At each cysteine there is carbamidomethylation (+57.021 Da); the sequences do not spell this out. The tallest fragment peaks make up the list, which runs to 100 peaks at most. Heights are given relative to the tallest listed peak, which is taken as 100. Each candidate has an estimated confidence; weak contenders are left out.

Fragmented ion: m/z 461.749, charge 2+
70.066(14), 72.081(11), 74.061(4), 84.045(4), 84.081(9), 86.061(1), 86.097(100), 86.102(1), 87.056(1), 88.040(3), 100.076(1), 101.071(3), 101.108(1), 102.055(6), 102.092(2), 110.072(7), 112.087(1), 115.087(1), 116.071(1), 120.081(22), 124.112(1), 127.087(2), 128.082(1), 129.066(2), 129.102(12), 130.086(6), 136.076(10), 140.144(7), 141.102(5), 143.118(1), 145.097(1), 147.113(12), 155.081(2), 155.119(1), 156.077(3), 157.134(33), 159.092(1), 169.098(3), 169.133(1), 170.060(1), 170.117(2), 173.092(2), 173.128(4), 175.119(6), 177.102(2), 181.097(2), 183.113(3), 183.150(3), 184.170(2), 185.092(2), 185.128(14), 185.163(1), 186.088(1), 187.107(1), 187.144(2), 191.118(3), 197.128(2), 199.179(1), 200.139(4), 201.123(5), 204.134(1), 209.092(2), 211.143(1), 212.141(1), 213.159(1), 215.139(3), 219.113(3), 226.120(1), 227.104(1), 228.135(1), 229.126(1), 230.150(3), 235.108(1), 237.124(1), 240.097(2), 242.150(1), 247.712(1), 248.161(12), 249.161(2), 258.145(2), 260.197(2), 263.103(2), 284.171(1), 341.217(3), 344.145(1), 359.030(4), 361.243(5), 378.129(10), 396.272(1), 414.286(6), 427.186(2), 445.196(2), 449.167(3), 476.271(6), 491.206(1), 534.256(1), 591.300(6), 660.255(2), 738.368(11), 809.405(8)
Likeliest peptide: LAFDDLTK - 99%
Mods: none
Elemental formula: C42H67N9O14
From protein: Transmembrane protein 70 homolog, mitochondrial (CELE_F32D8.5, Q9U3H0)
Protein positions: 211-218
Taxon: Caenorhabditis elegans
Observed mass: 921.483 Da
Residues whose order the peaks leave open: none
Annotated peaks: 74.061: T immonium; 84.081: K-17 immonium; 86.097: L/I immonium; 88.040: D immonium; 101.108: K immonium; 120.081: F immonium; 129.102: y_1-18; 130.086: y_1-17; 147.113: y_1; 157.134: a_2; 185.128: b_2; 187.144: internal-LT-28; 191.118: internal-AF-28; 197.128: internal-LT-18; 215.139: internal-LT; 219.113: internal-AF; 230.150: y_2-18; 235.108: internal-FD-28; 248.161: y_2; 263.103: internal-FD; 344.145: internal-DDL; 361.243: y_3; 378.129: internal-FDD; 445.196: internal-DDLT; 449.167: internal-AFDD; 476.271: y_4; 591.300: y_5; 738.368: y_6; 809.405: y_7

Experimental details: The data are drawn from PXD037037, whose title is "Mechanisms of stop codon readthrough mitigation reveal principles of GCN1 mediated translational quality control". The study covers Caenorhabditis elegans and Homo sapiens. Digestion protease: trypsin. The peptide ions were fragmented by HCD; the mass spectrometer was Q Exactive HF.